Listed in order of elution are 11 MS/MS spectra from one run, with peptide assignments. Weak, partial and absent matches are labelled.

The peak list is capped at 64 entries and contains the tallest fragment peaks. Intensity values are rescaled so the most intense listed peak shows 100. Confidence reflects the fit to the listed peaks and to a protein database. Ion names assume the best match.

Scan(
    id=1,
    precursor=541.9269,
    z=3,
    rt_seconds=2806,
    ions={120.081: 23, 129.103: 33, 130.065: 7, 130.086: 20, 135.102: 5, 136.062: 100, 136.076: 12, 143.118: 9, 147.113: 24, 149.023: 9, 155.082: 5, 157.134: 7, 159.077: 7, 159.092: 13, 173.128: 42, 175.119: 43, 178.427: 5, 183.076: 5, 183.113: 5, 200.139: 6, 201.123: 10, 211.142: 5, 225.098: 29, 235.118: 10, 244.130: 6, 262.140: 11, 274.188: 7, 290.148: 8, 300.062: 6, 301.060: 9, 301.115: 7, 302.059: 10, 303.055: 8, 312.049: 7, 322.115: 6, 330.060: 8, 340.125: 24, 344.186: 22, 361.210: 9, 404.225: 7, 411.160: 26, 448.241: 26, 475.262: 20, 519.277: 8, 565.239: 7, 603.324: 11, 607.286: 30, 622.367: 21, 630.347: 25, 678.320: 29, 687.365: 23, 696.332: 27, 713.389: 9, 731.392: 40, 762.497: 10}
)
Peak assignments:
y1	147.113
y2	262.140
y3	361.210
y4	448.241
b2	225.098
b3	340.125
b4	411.160
b7	696.332
y1-18	129.103
y1-17	130.086
y2-18	244.130
y6-98	630.347
y7-98	731.392
b3-18	322.115
b6-18	607.286
b7-18	678.320
Leading candidate: SHDALTAVTS[Phospho]LSVDK
Estimated confidence: 90%
Also possible: SHDALTAVT[Phospho]SLSVDK 5%
These differ only in where the modification sits.

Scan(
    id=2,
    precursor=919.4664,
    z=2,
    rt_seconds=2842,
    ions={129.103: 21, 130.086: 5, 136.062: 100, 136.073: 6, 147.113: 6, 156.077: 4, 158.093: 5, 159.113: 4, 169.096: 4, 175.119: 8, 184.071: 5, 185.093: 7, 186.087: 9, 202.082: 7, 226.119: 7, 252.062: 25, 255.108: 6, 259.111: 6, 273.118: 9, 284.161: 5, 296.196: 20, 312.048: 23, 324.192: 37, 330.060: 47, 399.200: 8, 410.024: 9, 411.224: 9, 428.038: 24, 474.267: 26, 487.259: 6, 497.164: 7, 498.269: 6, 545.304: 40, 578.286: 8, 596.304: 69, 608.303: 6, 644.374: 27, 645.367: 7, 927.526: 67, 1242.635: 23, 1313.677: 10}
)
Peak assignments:
y1	147.113
y4	474.267
y5	545.304
y6	644.374
y9	927.526
y12	1242.635
y13	1313.677
b3	324.192
b4	411.224
b6	596.304
y1-18	129.103
y1-17	130.086
a3	296.196
NA-28 internal	158.093
SN-18 internal	184.071
PS internal	185.093
NA internal	186.087
SN internal	202.082
SNA-18 internal	255.108
SNA internal	273.118
PSV internal	284.161
VANN internal	399.200
Leading candidate: [Gln->pyro-Glu]-QIVSNAGEEPSVVANNVK
Estimated confidence: 99%

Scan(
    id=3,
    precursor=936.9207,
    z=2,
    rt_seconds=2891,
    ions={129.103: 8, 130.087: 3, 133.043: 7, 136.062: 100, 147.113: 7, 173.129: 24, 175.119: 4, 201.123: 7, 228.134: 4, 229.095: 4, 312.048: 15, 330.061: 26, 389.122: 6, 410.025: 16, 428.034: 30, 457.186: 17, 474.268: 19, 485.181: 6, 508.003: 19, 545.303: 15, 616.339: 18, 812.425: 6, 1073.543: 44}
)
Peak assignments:
y1	147.113
y4	474.268
y5	545.303
y6	616.339
b2	201.123
y1-18	129.103
y1-17	130.087
y11-98	1073.543
a2	173.129
GIG internal	228.134
GNG internal	229.095
C[Carbamidomethyl]GNG internal	389.122
imm C(cam)	133.043
Leading candidate: TVC[Carbamidomethyl]GNGIGS[Phospho]SLMAANNVK
Estimated confidence: 50%
Also possible: TVC[Carbamidomethyl]GNGIGSS[Phospho]LMAANNVK 40%
These differ only in where the modification sits.

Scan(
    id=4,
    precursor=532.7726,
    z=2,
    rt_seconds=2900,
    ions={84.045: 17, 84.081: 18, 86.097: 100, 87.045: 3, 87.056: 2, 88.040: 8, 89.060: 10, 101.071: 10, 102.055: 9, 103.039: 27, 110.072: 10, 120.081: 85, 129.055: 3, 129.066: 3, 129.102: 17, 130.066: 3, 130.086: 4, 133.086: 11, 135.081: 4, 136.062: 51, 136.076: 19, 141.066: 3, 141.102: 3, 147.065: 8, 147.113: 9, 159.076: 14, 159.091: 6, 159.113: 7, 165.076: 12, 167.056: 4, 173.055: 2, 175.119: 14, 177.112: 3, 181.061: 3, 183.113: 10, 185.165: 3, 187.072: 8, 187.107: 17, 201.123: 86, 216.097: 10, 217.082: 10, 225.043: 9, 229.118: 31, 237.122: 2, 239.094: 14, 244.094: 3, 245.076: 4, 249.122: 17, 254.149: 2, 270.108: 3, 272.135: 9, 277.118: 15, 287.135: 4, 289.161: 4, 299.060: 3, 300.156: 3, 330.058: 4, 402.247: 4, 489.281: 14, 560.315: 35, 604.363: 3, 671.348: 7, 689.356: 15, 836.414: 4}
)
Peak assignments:
y1	175.119
y2	289.161
y3	402.247
y4	489.281
y5	560.315
y6	689.356
b2	229.118
y2-17	272.135
y6-18	671.348
a1	88.040
a2	201.123
AS-18 internal	141.066
AS internal	159.076
FE-28 internal	249.122
FE internal	277.118
imm E-18	84.045
imm L/I	86.097
imm N	87.056
imm E	102.055
imm F	120.081
Leading candidate: DLFEASLNR
Estimated confidence: 99%

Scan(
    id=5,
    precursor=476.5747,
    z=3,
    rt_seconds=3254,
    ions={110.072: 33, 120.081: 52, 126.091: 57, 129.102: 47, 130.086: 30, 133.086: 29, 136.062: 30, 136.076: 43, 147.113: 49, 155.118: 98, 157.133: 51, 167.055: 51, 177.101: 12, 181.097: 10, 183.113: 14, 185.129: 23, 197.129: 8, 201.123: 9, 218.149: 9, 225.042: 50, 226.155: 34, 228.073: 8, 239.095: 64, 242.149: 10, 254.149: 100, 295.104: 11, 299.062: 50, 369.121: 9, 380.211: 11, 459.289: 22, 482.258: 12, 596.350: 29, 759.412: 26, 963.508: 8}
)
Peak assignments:
y1	147.113
y2	218.149
y4	459.289
y5	596.350
y6	759.412
y6^2	380.211
y8	963.508
y8^2	482.258
y1-18	129.102
y1-17	130.086
y2-17	201.123
b2-98	183.113
b3-98	254.149
LA-28 internal	157.133
LA internal	185.129
QL internal	242.149
imm H	110.072
imm F	120.081
imm Y	136.076
Leading candidate: S[Phospho]LALGFYHQLAK
Estimated confidence: 99%

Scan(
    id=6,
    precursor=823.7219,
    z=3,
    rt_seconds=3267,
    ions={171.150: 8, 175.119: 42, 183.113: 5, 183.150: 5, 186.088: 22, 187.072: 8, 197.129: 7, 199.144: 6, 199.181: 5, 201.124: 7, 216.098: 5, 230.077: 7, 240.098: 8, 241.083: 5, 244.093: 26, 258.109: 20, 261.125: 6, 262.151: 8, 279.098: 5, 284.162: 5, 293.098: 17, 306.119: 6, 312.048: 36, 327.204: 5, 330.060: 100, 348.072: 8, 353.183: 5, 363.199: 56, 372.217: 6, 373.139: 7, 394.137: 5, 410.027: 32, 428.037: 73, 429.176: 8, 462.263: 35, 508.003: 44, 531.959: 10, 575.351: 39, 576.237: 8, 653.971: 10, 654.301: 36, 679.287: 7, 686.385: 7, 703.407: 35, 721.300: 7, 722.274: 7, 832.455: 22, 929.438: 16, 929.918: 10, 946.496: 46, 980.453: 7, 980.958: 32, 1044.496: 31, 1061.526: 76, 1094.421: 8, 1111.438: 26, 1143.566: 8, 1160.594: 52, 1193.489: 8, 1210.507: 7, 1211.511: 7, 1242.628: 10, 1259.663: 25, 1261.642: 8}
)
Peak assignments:
y1	175.119
y2	262.151
y3	363.199
y4	462.263
y5	575.351
y6	703.407
y7	832.455
y8	946.496
y9	1061.526
y10	1160.594
y11	1259.663
b2	186.088
b5	429.176
b6	576.237
b10	1111.438
b11	1210.507
y6-17	686.385
y9-17	1044.496
y10-17	1143.566
y11-17	1242.628
b7-18	721.300
b7-17	722.274
b10-17	1094.421
b11-17	1193.489
VV-28 internal	171.150
VT-18 internal	183.113
GE internal	187.072
VV internal	199.144
VT internal	201.124
DQ-28 internal	216.098
DN internal	230.077
QE-18 internal	240.098
DQ internal	244.093
QE internal	258.109
YD internal	279.098
DQE internal	373.139
b11+i	1211.511
Leading candidate: NAGGEFYDQEVVVDNEQLVTSR
Estimated confidence: 99%

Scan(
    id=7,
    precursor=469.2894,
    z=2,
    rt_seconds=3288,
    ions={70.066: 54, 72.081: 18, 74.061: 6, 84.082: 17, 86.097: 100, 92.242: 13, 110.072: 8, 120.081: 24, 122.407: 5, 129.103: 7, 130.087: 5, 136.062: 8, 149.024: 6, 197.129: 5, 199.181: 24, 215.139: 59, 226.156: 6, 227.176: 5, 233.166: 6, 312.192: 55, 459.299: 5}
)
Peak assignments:
y2	215.139
y3	312.192
b2	227.176
y2-18	197.129
a2	199.181
imm P	70.066
imm V	72.081
imm T	74.061
imm L/I	86.097
Leading candidate: LLGAGITPPV
Estimated confidence: 90%

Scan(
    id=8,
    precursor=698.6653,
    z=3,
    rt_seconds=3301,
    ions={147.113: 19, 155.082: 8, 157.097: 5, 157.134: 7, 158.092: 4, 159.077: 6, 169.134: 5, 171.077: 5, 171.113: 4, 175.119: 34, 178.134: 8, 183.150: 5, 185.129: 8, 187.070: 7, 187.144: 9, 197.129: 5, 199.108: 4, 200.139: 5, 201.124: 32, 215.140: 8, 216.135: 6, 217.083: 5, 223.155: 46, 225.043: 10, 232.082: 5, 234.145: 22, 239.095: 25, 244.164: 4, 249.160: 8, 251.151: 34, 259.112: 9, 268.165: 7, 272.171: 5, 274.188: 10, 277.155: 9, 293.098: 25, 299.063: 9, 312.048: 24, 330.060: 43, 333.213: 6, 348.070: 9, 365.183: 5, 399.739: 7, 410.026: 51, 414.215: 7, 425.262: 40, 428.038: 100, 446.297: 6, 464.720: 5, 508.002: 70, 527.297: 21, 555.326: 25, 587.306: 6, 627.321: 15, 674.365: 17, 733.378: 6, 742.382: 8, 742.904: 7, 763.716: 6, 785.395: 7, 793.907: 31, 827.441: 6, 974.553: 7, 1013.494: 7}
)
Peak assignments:
y1	147.113
y2	234.145
y3	333.213
y4	446.297
b2	251.151
b3	414.215
b4	527.297
b5	674.365
y2-18	216.135
y4-17^2	215.140
a2	223.155
Leading candidate: HIYLFC[Carbamidomethyl]S[Phospho]AGMSTSLLVSK
Estimated confidence: 50%
Also possible: HIYLFC[Carbamidomethyl]SAGMS[Phospho]TSLLVSK 20%; HIYLFC[Carbamidomethyl]SAGMST[Phospho]SLLVSK 15%; HIYLFC[Carbamidomethyl]SAGMSTS[Phospho]LLVSK 5%
These differ only in where the modification sits.

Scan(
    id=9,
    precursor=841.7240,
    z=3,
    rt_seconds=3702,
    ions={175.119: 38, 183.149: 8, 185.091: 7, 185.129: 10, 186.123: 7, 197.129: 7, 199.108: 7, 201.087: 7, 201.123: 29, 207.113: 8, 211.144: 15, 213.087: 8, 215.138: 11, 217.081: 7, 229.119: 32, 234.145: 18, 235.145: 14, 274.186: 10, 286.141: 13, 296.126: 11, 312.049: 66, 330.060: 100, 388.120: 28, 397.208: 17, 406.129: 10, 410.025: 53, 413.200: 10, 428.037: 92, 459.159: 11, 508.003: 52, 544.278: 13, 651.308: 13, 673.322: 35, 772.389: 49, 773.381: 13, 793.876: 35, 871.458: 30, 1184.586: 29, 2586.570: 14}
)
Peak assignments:
y2	234.145
y3	397.208
y3^2	199.108
y4	544.278
y5	673.322
y6	772.389
y7	871.458
y10	1184.586
b2	185.129
EEM[Oxidation]-18 internal	388.120
EEM[Oxidation] internal	406.129
Leading candidate: ALIEEM[Oxidation]ASAYEDPSEVVEFYSK
Estimated confidence: 90%

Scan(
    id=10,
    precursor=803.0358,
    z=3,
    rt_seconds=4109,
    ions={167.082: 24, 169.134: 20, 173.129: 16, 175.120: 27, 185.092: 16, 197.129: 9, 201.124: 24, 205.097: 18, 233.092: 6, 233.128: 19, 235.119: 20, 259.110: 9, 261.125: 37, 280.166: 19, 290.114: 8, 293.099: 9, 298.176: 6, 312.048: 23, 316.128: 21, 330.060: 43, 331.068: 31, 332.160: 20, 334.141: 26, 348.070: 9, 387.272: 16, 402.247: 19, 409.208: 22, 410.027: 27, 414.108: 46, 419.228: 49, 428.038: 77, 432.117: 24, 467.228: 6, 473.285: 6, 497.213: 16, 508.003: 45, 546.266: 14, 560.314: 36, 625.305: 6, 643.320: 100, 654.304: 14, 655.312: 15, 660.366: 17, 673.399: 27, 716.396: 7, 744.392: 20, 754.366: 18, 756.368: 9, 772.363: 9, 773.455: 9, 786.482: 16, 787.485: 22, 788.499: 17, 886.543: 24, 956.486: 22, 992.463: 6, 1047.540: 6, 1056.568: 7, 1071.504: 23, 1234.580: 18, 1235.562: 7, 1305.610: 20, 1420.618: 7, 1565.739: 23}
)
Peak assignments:
y3	409.208
y4	546.266
y5	643.320
y6	772.363
y8	956.486
y9	1071.504
y10	1234.580
y11	1305.610
y13	1565.739
b2	331.068
b3	432.117
y5-18	625.305
b2-98	233.092
b3-98	334.141
b3-18	414.108
b7-98	744.392
LPS-18 internal	280.166
LPS internal	298.176
PYA internal	332.160
PHFD internal	497.213
Leading candidate: S[Phospho]YTLPSLPYAYDALEPHFDK
Estimated confidence: 98%

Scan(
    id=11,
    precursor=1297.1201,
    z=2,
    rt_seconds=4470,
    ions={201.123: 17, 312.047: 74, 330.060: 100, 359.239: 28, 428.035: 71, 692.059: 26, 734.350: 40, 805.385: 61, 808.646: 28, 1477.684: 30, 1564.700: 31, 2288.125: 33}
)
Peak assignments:
y3	359.239
y6	734.350
y7	805.385
y13	1477.684
y14	1564.700
Leading candidate: ASGGNSILSELSNEC[Carbamidomethyl]VAVAMEDALR
Estimated confidence: 60%

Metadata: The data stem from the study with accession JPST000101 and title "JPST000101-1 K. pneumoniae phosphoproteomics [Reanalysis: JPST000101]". This one is from Klebsiella pneumoniae. Phosphoproteomics of bacteria using a phosphopeptide enrichment protocol designed to identify over 1000 phosphopeptides from a single bacterial sample, used to define serine/threonine phosphorylation motifs. Sample conditions: extract: phosphopeptide enrichment. Proteolysis was carried out with trypsin. The spectra were recorded on TripleTOF 5600.